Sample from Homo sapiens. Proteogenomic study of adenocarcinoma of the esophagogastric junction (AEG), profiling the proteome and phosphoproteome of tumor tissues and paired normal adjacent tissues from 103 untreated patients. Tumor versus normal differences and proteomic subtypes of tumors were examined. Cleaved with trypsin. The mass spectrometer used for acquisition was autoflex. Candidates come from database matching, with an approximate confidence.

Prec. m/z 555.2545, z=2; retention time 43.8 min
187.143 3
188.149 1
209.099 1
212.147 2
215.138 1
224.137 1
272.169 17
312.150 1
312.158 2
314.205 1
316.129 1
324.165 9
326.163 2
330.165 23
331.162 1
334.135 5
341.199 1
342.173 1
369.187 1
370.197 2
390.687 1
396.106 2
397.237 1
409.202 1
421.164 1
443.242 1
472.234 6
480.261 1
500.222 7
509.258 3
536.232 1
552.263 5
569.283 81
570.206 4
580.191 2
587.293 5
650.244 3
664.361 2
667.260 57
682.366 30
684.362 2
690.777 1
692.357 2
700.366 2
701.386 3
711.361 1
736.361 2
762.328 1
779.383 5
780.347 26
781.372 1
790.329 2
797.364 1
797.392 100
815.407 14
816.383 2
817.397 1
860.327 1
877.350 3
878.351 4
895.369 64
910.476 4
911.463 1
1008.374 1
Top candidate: TIDLPMS(+79.97)PR
Est. probability: 0.99
Lower-ranked matches: none in contention
Modified residues: phosphorylation on S7
Formula: C44H77N12O17PS
Monoisotopic mass: 1108.4988 Da
Share of listed intensity explained: 81%
Bond coverage: 5 of 8
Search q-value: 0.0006
Observed mass: 1108.494 Da
Termini: one end was not made by the enzyme
Fragment assignments:
- a2, 187.14
- b2, 215.14
- y2, 272.17
- b3-H2O, 312.16
- b3, 330.17
- y5²⁺, 334.14
- y3-H3PO4, 341.20
- y3-H2O, 421.16
- b4, 443.24
- y4-H3PO4, 472.23
- y5-H3PO4, 569.28
- y4, 570.21
- y5-NH3, 650.24
- y5, 667.26
- y6-H3PO4, 682.37
- y6-H2O, 762.33
- y6, 780.35
- y7-H3PO4, 797.39
- y7-H2O, 877.35
- y7-NH3, 878.35
- y7, 895.37
- y8-H3PO4, 910.48